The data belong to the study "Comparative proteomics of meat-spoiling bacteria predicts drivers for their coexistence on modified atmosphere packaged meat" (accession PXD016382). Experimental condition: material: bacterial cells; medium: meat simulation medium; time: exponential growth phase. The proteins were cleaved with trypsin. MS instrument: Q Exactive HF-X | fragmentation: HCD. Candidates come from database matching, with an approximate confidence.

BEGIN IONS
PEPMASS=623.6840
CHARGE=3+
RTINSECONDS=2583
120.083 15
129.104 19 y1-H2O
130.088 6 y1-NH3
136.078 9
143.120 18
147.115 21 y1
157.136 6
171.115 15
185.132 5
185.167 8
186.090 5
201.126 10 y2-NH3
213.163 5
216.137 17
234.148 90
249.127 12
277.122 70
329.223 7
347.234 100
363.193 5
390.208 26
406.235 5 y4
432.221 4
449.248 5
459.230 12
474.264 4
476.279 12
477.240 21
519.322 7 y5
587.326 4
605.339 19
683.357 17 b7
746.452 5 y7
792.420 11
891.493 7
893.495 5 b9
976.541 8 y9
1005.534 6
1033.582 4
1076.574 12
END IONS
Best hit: AETRPGAPITENIITSAK [90%]
Elemental formula: C80H137N23O28 | Bond coverage: 6 of 17 | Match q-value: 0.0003 | Neutral mass: 1868.030 Da | Stretches of unproven order: A1-A7, P8-I9, T10-E11, N12-I13, T15-A17
Likely interfering peptide: AVANVNTTISEK (2+, m/z 623.85): b2 (171.115), y3 (363.193), y4 (476.279), y7 (792.420), y8 (891.493), y9 (1005.534), y10 (1076.574)